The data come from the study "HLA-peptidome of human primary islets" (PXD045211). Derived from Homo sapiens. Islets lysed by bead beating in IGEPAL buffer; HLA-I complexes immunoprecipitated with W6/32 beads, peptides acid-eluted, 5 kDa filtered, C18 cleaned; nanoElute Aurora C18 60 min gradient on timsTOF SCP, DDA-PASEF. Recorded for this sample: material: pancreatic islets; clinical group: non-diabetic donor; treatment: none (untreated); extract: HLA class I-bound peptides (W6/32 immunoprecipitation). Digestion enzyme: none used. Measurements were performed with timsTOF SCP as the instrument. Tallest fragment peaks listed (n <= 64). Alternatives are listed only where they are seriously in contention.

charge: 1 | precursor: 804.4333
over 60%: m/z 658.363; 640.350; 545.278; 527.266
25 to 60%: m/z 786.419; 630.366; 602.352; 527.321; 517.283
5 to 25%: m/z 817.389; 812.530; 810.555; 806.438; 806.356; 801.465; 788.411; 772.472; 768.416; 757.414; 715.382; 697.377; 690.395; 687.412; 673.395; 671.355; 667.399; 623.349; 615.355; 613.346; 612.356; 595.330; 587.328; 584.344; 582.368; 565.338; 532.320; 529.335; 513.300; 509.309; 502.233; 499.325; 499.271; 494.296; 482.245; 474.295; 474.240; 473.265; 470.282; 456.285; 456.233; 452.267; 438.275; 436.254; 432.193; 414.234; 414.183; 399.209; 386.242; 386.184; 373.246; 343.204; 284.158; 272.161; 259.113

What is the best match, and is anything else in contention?
AMAGTLLGA (prob. 0.99)

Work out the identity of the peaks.
545.278 b6; 658.363 b7; 527.266 b6-H2O; 640.350 b7-H2O; 630.366 a7; 602.352 y7; 786.419 parent-H2O; 517.283 a6; 414.183 b5-H2O; 456.285 y5-H2O; 697.377 b8-H2O; 474.295 y5; 584.344 y7-H2O; 373.246 y4; 432.193 b5; 272.161 internal GTL; 715.382 b8; 343.204 internal AGTL; 513.300 y6-H2O

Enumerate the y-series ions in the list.
y4, y5 and y7.

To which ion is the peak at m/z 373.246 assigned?
The signal at m/z 373.246 is annotated y4: the last 4 residues (LLGA), charge 1+.